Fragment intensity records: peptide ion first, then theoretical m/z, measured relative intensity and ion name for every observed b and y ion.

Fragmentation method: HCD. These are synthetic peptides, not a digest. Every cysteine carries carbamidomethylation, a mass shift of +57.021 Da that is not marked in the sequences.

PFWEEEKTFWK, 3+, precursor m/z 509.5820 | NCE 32
147.113 : 57 = y1+
245.128 : 64 = b2+
291.158 : 2 = y4++
333.192 : 53 = y2+
355.205 : 9 = y5++
419.727 : 12 = y6++
431.208 : 19 = b3+
480.261 : 30 = y3+
484.248 : 6 = y7++
524.243 : 4 = b8++
548.769 : 15 = y8++
560.250 : 31 = b4+
581.308 : 68 = y4+
597.777 : 3 = b9++
641.809 : 100 = y9++
689.293 : 17 = b5+
690.817 : 1 = b10++
709.403 : 27 = y5+
715.343 : 92 = y10++
818.336 : 9 = b6+
838.446 : 22 = y6+
946.430 : 4 = b7+
967.488 : 45 = y7+
1047.478 : 2 = b8+
1096.531 : 66 = y8+
1194.547 : 2 = b9+
1282.610 : 5 = y9+

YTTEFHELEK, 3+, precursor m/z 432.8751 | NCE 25
147.113 : 13 = y1+
265.118 : 15 = b2+
276.155 : 4 = y2+
328.174 : 4 = y5++
389.239 : 5 = y3+
401.708 : 20 = y6++
466.230 : 12 = y7++
516.753 : 100 = y8++
518.282 : 11 = y4+
567.277 : 83 = y9++
655.341 : 15 = y5+
802.409 : 24 = y6+
931.452 : 13 = y7+
1032.500 : 2 = y8+

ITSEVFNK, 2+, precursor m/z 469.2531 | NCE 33
147.113 : 31 = y1+
215.139 : 35 = b2+
261.156 : 75 = y2+
408.224 : 91 = y3+
431.214 : 2 = b4+
507.293 : 48 = y4+
636.335 : 19 = y5+
723.367 : 100 = y6+
824.415 : 84 = y7+

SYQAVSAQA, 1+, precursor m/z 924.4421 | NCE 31
218.114 : 11 = y2+
251.103 : 13 = b2+
289.151 : 6 = y3+
379.161 : 61 = b3+
450.198 : 100 = b4+
549.267 : 20 = b5+
636.299 : 8 = b6+

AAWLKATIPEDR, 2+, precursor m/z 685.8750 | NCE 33
143.081 : 3 = b2+
175.119 : 28 = y1+
290.146 : 19 = y2+
329.161 : 78 = b3+
428.258 : 1 = b8++
442.245 : 15 = b4+
465.256 : 22 = y8++
516.241 : 38 = y4+
521.798 : 9 = y9++
614.838 : 15 = y10++
629.325 : 15 = y5+
641.377 : 13 = b6+
650.356 : 4 = y11++
730.373 : 41 = y6+
742.425 : 4 = b7+
801.410 : 100 = y7+
855.509 : 3 = b8+
929.505 : 71 = y8+
1042.589 : 21 = y9+
1228.668 : 1 = y10+

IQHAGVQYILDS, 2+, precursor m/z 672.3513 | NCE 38
106.050 : 13 = y1+
221.077 : 44 = y2+
242.150 : 6 = b2+
303.672 : 2 = b6++
334.161 : 8 = y3+
367.701 : 25 = b7++
379.209 : 44 = b3+
447.245 : 2 = y4+
449.233 : 13 = b8++
450.246 : 29 = b4+
507.267 : 27 = b5+
606.336 : 60 = b6+
734.394 : 100 = b7+
897.458 : 84 = b8+
1010.542 : 15 = b9+